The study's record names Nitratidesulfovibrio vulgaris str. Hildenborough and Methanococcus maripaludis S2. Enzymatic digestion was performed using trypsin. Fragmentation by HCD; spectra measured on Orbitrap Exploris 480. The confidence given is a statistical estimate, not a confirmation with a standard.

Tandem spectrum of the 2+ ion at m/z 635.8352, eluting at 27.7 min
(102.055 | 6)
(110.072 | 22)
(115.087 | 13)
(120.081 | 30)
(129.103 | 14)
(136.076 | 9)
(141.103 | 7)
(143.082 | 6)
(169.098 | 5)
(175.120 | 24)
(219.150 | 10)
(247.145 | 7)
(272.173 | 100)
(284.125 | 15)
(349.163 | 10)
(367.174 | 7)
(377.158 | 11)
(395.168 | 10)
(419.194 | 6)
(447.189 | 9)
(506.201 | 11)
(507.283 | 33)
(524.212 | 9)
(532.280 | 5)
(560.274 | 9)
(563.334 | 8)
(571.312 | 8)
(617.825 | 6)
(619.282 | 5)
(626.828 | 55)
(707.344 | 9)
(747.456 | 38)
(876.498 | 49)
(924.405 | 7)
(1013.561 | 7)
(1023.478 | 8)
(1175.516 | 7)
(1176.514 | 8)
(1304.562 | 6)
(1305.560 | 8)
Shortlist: {"EGAHELAQLFR": "firm"}
Calculated mass: 1269.6466 Da; Cleavages seen: 6 of 10; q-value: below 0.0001; Neutral mass: 1269.656 Da; Residues the ladder does not order: G2-A3, L6-A7, Q8-F10
Annotated peaks:
a1 102.055
Imm-H 110.072
Imm-F 120.081
y1 175.120
a4 367.174
b4-H2O 377.158
b4 395.168
b5-H2O 506.201
y8^2+ 507.283
b5 524.212
y4 563.334
y10^2+ 571.312
b6-H2O 619.282
prec-H2O^2+ 626.828
y6 747.456
y7 876.498
y8 1013.561